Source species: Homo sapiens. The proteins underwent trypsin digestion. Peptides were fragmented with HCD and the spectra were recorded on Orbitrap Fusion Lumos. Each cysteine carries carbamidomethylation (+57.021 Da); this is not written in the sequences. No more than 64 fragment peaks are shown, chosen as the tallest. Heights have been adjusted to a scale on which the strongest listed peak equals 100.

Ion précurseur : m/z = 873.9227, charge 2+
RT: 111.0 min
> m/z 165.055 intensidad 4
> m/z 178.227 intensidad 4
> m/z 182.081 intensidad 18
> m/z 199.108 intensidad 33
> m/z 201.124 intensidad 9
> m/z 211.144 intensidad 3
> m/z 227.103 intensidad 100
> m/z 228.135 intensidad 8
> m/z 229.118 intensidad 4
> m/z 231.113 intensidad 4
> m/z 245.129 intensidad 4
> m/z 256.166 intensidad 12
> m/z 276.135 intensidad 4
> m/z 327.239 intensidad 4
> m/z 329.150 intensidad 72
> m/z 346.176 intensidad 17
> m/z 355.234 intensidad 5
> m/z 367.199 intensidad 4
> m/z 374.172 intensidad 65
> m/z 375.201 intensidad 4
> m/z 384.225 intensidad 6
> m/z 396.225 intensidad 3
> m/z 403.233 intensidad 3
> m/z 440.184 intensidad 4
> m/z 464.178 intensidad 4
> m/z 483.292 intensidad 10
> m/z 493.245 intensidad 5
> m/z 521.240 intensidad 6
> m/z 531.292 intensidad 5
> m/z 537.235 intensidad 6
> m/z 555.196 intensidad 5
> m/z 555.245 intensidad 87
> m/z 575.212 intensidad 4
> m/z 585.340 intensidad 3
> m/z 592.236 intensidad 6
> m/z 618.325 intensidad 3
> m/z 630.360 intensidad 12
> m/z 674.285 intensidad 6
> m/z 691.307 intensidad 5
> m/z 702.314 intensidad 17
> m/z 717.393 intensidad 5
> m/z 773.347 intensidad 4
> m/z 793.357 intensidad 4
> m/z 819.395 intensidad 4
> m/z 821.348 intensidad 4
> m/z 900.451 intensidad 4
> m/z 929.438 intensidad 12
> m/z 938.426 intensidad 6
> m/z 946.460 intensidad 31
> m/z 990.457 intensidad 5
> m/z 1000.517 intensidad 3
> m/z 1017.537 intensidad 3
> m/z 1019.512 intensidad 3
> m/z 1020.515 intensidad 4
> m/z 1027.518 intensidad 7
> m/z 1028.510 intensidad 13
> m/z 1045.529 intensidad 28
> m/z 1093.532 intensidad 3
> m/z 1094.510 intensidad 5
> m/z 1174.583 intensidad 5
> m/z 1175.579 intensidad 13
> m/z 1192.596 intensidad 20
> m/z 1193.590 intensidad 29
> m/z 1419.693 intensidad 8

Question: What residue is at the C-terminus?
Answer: Y, that is, tyrosine.

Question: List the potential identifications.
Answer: VGVVQFSNDVFPEFY
Reliability: confident, 99%

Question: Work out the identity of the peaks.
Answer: y1 182.081, internal PE-CO 199.108, internal PE 227.103, internal VQ 228.135, internal FP 245.129, b3 256.166, internal QF 276.135, a4 327.239, y2 329.150, b4 355.234, internal FPE 374.172, internal VQF 375.201, internal GVVQ 384.225, y3-H2O 440.184, internal FSND 464.178, b5 483.292, internal FPEF 521.240, y4-H2O 537.235, y4 555.245, b6 630.360, y5 702.314, b7 717.393, b9-NH3 929.438, b9 946.460, a10 1017.537, b10-H2O 1027.518, b10-NH3 1028.510, b10 1045.529, b11-H2O 1174.583, b11-NH3 1175.579, b11 1192.596, b11 isotope 1193.590

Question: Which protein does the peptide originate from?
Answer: Collagen alpha-3(VI) chain (COL6A3, P12111), residues 1475 to 1489.